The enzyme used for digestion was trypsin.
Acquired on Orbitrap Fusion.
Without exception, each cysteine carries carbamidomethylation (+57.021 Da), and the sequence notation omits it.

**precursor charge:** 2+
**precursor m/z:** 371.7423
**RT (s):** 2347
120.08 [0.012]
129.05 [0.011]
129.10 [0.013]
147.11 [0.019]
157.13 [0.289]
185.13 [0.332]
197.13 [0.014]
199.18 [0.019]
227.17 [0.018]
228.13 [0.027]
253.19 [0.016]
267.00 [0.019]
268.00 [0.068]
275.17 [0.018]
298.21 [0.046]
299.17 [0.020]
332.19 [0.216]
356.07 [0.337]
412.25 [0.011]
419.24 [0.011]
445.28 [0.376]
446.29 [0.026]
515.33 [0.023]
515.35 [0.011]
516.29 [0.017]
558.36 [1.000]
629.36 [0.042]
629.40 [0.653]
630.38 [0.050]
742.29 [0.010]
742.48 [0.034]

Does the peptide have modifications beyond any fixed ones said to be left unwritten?
Modifications to report: none.

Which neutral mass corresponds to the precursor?
Mass (neutral) 741.470 Da, computed as (m/z − 1.00728) × 2.

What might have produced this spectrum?
LAILGGAK, confident

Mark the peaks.
129.10: y1-H2O
147.11: y1
157.13: a2
185.13: b2
227.17: int. IL
228.13: int. LGG
275.17: y3
298.21: b3
299.17: int. LGGA
332.19: y4
445.28: y5
558.36: y6
629.40: y7
742.48: p

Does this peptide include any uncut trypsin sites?
Missed cleavages: none.

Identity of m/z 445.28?
The identity of the m/z 445.28 peak is y5: the last 5 residues (LGGAK), charge 1+.